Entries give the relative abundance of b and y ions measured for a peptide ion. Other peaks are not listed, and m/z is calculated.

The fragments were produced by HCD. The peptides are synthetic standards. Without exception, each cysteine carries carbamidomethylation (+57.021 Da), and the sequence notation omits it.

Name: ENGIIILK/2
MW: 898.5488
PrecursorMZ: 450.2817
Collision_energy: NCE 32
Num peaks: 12
147.113 68 y1
243.686 2 y4++
244.093 5 b2
260.197 100 y2
301.114 5 b3
373.281 57 y3
414.198 2 b4
486.365 98 y4
527.282 2 b5
599.449 7 y5
656.471 38 y6
770.513 6 y7

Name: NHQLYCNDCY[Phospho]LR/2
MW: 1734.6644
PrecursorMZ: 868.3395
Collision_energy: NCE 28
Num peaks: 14
175.119 6 y1
252.109 100 b2
380.168 47 b3
493.252 31 b4
531.233 4 y3
656.315 11 b5
691.263 19 y4
806.290 6 y5
811.318 37 y11++
920.333 16 y6
1045.416 5 b8
1080.364 26 y7
1243.427 73 y8
1356.511 59 y9

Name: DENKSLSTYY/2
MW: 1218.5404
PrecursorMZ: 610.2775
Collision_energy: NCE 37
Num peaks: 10
182.081 100 y1
245.077 28 b2
345.145 36 y2
359.120 16 b3
487.215 21 b4
574.247 25 b5
687.331 15 b6
774.363 4 b7
875.411 8 b8
975.478 4 y8

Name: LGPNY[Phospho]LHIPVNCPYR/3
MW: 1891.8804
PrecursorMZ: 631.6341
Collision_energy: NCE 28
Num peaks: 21
171.113 8 b2
175.119 3 y1
435.235 6 y3
438.194 38 b7++
453.219 58 y7++
494.736 9 b8++
509.761 6 y8++
595.266 7 y4
625.238 2 b5
634.832 2 y10++
709.309 19 y5
738.322 2 b6
756.347 7 y11++
808.377 7 y6
813.368 8 y12++
861.895 22 y13++
875.381 33 b7
890.405 37 y14++
905.430 100 y7
988.465 10 b8
1018.514 8 y8

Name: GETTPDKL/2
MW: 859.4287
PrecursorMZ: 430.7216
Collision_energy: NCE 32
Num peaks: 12
132.102 10 y1
187.071 44 b2
236.642 6 y4++
260.197 32 y2
287.166 1 y5++
288.119 5 b3
365.174 1 b7++
375.224 11 y3
472.277 100 y4
573.324 19 y5
674.372 19 y6
729.341 2 b7

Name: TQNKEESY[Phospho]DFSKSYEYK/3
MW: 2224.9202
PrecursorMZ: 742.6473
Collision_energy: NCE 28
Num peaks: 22
147.113 29 y1
230.114 59 b2
310.176 100 y2
452.724 10 y7++
526.258 46 y8++
588.216 7 b9++
601.294 18 b5
602.282 9 y4
689.314 38 y5
705.287 10 y10++
730.337 11 b6
748.803 22 y11++
813.324 18 y12++
817.409 21 y6
877.845 35 y13++
904.441 28 y7
941.893 44 y14++
958.883 62 b15++
998.914 89 y15++
1040.415 18 b16++
1051.510 16 y8
1175.425 24 b9